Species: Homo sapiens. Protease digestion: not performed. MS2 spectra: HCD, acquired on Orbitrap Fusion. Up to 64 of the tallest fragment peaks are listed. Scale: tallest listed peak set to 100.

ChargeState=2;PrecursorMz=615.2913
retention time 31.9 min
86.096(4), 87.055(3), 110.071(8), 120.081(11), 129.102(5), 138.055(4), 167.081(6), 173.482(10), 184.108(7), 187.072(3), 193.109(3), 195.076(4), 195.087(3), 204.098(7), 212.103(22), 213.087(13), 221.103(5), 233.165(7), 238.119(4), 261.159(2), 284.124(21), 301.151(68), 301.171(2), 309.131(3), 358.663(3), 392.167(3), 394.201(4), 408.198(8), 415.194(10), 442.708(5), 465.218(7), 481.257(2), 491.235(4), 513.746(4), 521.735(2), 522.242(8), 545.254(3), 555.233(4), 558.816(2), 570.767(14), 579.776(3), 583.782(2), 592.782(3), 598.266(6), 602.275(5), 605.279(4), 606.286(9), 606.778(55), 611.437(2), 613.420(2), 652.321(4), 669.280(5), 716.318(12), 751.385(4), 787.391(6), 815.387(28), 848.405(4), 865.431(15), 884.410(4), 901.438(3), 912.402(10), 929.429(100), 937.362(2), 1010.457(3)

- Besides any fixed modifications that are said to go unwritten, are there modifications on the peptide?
  Yes, the peptide is modified: oxidation on M3.

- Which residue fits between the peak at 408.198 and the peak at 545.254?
  Subtraction gives 137.056, which matches the residue mass of histidine (H) (137.059).

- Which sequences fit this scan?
  FIM(ox)HGNVNPNA, probability 99%

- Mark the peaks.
  204.10,y2
301.15,y3
415.19,y4
261.16,b2
408.20,b3
545.25,b4
602.28,b5
716.32,b6
358.66,b6++
815.39,b7
929.43,b8
465.22,b8++
513.75,b9++
570.77,b10++
187.07,y2-NH3
284.12,y3-NH3
481.26,b4-CH4SO
652.32,b6-CH4SO
751.39,b7-CH4SO
865.43,b8-CH4SO
912.40,b8-NH3
233.17,a2
787.39,a7
901.44,a8
606.29,precursor-H2O++
606.78,precursor-NH3++
184.11,int NP-CO
195.09,int HG
212.10,int NP
309.13,int HGN
86.10,Imm-L/I
87.06,Imm-N
110.07,Imm-H
120.08,Imm-F

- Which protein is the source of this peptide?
  Protein transport protein Sec31A (SEC31A, O94979), residues 843 to 853.

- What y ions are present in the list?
  y2, y3 and y4.